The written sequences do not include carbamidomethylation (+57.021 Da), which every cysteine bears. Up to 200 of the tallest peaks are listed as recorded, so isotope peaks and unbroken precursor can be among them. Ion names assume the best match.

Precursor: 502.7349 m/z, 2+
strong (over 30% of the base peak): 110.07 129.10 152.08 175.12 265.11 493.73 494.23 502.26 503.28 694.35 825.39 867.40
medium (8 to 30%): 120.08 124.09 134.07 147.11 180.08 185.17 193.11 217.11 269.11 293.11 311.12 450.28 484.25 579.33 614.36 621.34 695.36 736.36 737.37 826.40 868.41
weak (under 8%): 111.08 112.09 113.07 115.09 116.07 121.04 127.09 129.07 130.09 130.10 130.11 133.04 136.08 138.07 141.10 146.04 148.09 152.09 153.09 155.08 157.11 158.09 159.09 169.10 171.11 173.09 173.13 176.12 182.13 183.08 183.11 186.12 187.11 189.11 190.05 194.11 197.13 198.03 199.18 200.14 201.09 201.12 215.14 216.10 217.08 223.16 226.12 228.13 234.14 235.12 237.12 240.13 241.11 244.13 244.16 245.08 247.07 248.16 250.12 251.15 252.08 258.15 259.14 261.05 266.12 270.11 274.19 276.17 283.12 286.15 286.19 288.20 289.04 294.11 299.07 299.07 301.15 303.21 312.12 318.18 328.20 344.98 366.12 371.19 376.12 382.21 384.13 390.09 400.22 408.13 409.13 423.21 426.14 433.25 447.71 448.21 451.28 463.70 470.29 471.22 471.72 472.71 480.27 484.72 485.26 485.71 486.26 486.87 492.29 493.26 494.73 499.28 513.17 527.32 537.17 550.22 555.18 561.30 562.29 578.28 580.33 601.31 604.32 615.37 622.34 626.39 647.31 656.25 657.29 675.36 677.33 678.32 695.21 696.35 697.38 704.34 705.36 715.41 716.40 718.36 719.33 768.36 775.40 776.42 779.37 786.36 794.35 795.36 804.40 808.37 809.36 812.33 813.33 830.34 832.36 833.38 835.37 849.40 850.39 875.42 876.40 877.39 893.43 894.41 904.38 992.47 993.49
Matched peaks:
| m/z | ion |
|---|---|
| 175.12 | y1 +R |
| 303.21 | y2 +K |
| 450.28 | y3 +F |
| 579.33 | y4 +E |
| 694.35 | y5 +D |
| 825.39 | y6 +M |
| 180.08 | b1 +[Acetyl]-H |
| 311.12 | b2 +M |
| 426.14 | b3 +D |
| 830.34 | b6 +EFK |
| 157.11 | y1-H2O |
| 158.09 | y1-NH3 |
| 286.19 | y2-NH3 |
| 433.25 | y3-NH3 |
| 808.37 | y6-NH3 |
| 293.11 | b2-H2O |
| 408.13 | b3-H2O |
| 537.17 | b4-H2O |
| 812.33 | b6-H2O |
| 813.33 | b6-NH3 |
| 152.08 | a1 |
| 493.73 | parent-H2O++ |
| 217.08 | internal-DE-CO |
| 245.08 | internal-DE |
| 247.07 | internal-MD |
| 376.12 | internal-MDE |
| 110.07 | imm H |
| 112.09 | imm R-NH3 |
| 120.08 | imm F |
| 111.08 | imm H isotope |
| 153.09 | a1 isotope |
| 176.12 | y1 isotope |
| 294.11 | b2-H2O isotope |
| 312.12 | b2 isotope |
| 494.23 | parent-H2O++ isotope |
| 494.73 | parent-H2O++ 2nd isotope |
| 580.33 | y4 isotope |
| 695.36 | y5 isotope |
| 696.35 | y5 2nd isotope |
| 826.40 | y6 isotope |
Possible peptides:
  [Acetyl]-HMDEFKR (90%)
Elemental formula: C43H65N13O13S | Calculated mass: 1003.4546 Da | Mass error: +0.7 ppm | Matched intensity: 48% | Bond coverage: 6 of 6 | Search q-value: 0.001 | Species: Homo sapiens

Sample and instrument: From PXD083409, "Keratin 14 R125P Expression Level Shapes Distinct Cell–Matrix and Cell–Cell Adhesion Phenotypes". Material from Homo sapiens was analysed. Proteins were cut into peptides with trypsin. Instrument of acquisition: Q Exactive HF.